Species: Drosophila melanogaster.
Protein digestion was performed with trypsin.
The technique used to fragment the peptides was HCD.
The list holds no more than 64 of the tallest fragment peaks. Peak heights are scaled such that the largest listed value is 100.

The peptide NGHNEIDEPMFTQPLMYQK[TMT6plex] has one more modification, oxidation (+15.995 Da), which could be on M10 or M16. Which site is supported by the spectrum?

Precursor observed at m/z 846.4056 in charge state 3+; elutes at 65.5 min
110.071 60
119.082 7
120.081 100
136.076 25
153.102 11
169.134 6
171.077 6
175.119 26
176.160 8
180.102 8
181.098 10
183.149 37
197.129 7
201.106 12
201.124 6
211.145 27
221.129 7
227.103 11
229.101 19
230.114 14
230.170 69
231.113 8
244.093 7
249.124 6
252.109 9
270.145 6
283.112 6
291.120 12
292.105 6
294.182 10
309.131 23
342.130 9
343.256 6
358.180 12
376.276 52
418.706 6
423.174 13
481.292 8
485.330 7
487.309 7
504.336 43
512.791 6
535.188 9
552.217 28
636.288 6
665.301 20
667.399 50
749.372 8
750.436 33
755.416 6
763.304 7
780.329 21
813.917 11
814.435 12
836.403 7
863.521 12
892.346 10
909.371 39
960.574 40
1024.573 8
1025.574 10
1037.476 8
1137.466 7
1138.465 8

The position is M16, as in NGHNEIDEPMFTQPLM[Oxidation]YQK[TMT6plex]. M16 accounts for y4 at 814.435, y6 at 1024.573 and b10 at 1137.466, which M10 cannot do.

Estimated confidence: 0.99
Labelled peaks:
376.276  y1
504.336  y2
667.399  y3
814.435  y4
1024.573  y6
512.791  y6^2+
309.131  b3
423.174  b4
552.217  b5
665.301  b6
780.329  b7
909.371  b8
1137.466  b10
487.309  y2-NH3
750.436  y4-CH4SO
863.521  y5-CH4SO
960.574  y6-CH4SO
291.120  b3-H2O
292.105  b3-NH3
535.188  b5-NH3
763.304  b7-NH3
892.346  b8-NH3
183.149  int. PL-CO
201.106  int. PM-CO
211.145  int. PL
221.129  int. FT-CO
227.103  int. EP
229.101  int. PM
230.114  int. TQ
231.113  int. FT-H2O
244.093  int. NE
249.124  int. FT
252.109  int. HN
342.130  int. DEP
358.180  int. PLM[Oxidation]
110.071  H immonium
120.081  F immonium
136.076  Y immonium
230.170  intact tag
1025.574  y6 M+1
1138.465  b10 M+1